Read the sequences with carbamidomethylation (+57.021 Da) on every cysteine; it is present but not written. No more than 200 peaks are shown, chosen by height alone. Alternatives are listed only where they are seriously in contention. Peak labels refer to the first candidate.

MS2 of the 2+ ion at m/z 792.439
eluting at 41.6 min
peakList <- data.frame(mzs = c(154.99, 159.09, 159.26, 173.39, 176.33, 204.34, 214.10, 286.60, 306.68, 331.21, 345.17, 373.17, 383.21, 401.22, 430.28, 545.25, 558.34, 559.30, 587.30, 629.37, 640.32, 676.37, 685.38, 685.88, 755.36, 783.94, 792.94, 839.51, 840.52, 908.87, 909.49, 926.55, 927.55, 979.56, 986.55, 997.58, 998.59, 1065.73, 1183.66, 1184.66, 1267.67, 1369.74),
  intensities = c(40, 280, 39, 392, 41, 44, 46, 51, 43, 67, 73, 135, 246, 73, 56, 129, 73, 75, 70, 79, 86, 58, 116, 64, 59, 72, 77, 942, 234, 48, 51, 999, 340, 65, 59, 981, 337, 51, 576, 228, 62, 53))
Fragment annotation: 159.09: imm(W), 331.21: y3, 345.17: int WW-CO, 373.17: int WW, 383.21: b3-H2O, 401.22: b3, 430.28: y4, 545.25: int TWWA, 558.34: y5, 587.30: b4, 629.37: y6, 640.32: b5-H2O, 676.37: y12-H2O++, 685.38: y12++, 783.94: precursor-NH3++, 839.51: y8, 840.52: y8 iso1, 926.55: y9, 927.55: y9 iso1, 979.56: y10-H2O, 997.58: y10, 998.59: y10 iso1, 1183.66: y11, 1184.66: y11 iso1, 1369.74: y12
Top hit: ITWWASPIAQVGVR
Match probability: 99%
Other candidates: none
Modifications: none
Theoretical neutral mass: 1582.8620 Da
Intensity explained: 84%
Cleavages seen: 9 of 13
Protein: Putative ABC transporter-binding protein (FEAC_27220, A0A0D8FQH5)
Location: 52-65
Organism: Ferrimicrobium acidiphilum
Measured neutral mass: 1582.863 Da
Peptide ends: one end was not made by the enzyme

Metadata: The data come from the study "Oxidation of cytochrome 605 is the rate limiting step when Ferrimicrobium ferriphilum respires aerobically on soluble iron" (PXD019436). The biological source of the sample is Ferrimicrobium acidiphilum DSM 19497. Peptides were produced with trypsin as the protease. For these measurements the instrument was Orbitrap Fusion and fragmentation was done by HCD.